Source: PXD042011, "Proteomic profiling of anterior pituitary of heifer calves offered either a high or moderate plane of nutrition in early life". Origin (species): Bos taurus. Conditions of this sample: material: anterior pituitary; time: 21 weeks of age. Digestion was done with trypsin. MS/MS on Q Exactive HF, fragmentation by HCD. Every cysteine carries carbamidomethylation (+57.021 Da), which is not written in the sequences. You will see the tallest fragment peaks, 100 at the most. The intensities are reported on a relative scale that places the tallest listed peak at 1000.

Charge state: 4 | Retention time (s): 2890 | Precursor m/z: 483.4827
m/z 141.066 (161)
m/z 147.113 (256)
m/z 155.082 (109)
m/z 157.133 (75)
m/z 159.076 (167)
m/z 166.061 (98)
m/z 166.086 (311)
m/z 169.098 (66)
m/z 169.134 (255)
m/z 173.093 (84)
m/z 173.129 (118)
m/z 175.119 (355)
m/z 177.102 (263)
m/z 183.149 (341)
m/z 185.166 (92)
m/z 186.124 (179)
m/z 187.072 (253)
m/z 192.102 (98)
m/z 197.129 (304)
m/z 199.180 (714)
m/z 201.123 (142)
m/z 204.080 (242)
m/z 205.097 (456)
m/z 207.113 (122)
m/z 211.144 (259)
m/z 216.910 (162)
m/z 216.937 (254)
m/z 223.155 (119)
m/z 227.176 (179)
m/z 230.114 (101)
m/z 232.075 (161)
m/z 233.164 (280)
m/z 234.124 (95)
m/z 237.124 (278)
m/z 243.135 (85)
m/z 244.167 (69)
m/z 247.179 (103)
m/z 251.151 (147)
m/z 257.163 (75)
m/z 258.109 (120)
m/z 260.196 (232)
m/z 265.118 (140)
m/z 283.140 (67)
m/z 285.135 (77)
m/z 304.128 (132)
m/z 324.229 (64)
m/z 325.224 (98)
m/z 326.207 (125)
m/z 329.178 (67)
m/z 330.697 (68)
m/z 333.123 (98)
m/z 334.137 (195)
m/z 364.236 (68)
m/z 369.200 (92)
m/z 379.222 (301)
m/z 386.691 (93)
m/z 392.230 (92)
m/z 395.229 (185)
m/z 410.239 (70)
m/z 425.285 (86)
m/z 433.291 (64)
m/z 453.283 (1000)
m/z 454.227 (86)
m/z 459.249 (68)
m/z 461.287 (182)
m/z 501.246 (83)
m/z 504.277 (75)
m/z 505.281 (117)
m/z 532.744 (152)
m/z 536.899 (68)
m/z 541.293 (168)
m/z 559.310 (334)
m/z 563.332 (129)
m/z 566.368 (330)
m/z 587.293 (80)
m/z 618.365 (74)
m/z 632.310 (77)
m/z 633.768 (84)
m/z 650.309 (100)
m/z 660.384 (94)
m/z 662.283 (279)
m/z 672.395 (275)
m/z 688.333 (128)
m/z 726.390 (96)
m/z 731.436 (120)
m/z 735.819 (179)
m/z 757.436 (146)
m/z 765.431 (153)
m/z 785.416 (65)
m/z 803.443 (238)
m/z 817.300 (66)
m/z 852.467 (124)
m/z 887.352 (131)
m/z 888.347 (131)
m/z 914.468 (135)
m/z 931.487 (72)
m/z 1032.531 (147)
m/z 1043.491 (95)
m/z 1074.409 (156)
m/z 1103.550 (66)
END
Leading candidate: PLIHFGSDYEDRYYR 90%
Modified residues: none; Molecular formula: C89H123N23O26; Calculated mass: 1929.9010 Da; Explained intensity: 14%; Cleavages seen: 10 of 14; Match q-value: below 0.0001; Observed mass: 1929.902 Da; Residues the ladder does not order: P1-L2, S7-D8, Y9-E10
Annotation: y1 = 175.119 | y3 = 501.246 | y4 2+ = 329.178 | y5 2+ = 386.691 | y7 2+ = 532.744 | y9 2+ = 633.768 | y10 2+ = 662.283 | y11 2+ = 735.819 | b2 = 211.144 | b3 = 324.229 | b4 = 461.287 | a2 = 183.149 | a4 = 433.291